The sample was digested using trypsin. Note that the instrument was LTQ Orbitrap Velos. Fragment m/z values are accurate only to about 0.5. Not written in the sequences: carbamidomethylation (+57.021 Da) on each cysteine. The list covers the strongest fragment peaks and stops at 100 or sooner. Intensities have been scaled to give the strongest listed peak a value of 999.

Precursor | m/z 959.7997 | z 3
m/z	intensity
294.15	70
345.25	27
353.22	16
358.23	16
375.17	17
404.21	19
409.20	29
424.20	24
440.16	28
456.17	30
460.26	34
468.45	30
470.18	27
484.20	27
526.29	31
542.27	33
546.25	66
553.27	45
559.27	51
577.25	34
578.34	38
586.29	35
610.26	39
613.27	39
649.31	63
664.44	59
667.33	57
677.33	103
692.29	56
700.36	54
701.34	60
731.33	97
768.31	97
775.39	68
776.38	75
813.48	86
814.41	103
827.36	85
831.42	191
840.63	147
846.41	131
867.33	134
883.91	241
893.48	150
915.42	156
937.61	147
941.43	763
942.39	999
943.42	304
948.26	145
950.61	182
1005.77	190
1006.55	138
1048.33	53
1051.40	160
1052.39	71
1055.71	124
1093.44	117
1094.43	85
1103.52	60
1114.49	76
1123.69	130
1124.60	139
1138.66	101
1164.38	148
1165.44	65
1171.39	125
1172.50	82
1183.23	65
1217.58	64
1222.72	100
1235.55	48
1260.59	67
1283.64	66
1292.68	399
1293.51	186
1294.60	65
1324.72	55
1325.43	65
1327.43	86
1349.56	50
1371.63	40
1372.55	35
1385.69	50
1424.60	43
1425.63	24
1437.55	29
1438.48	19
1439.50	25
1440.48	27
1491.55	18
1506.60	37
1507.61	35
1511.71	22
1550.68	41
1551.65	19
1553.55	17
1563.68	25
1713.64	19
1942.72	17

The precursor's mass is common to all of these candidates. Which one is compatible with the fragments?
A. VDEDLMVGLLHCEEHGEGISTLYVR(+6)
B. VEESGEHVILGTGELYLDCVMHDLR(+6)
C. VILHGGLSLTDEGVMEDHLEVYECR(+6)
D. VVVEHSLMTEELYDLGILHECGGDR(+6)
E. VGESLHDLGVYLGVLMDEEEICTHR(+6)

Choice B (VEESGEHVILGTGELYLDCVMHDLR(+6)).

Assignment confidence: firm, 99%
Fragment matches: 294.15 = y2, 409.20 = y3, 546.25 = y4, 677.33 = y5, 1051.40 = y8, 526.29 = y8++, 1164.38 = y9, 1327.43 = y10, 664.44 = y10++, 1440.48 = y11, 1005.77 = y17++, 1055.71 = y18++, 1260.59 = y22++, 840.63 = y22+++, 358.23 = b3, 768.31 = b7, 867.33 = b8, 1093.44 = b10, 1437.55 = b14, 1550.68 = b15, 1713.64 = b16, 1292.68 = b23++, 484.20 = b5-H2O, 613.27 = b6-H2O, 1283.64 = b23-H2O++, 883.91 = y23+++ or y15-H2O++, 1052.39 = y8 isotope, 1094.43 = b10 isotope, 1165.44 = y9 isotope, 1438.48 = b14 isotope